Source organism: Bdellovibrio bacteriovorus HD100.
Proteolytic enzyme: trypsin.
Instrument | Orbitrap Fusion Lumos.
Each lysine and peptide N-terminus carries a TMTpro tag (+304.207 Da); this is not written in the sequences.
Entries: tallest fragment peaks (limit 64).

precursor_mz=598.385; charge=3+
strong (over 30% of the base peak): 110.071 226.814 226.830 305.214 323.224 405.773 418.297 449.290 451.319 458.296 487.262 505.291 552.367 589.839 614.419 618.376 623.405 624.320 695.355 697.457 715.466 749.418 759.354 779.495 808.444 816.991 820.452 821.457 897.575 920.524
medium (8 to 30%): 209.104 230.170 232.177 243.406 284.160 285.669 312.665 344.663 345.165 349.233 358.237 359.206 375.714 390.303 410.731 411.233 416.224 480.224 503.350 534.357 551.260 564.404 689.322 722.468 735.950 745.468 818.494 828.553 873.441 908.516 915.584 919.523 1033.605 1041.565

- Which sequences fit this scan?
  IPVTISVGVATK
Est. probability: 0.99
Not ruled out: n/a

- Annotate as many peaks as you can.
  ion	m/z
tag ion	305.214
a1	390.303
b1	418.297
y1	451.319
y2-18	534.357
y2	552.367
b3	614.419
y3	623.405
b4-18	697.457
b4	715.466
y4	722.468
y5	779.495
b5	828.553
b6-18	897.575
b6	915.584
Likely co-fragmented peptide: AELMAVLAHAGM[Oxidation]TR (3+), giving y4 480.224, b2 505.291, y5 551.260, b3 618.376, b4 749.418, y7 759.354, b5 820.452, b6 919.523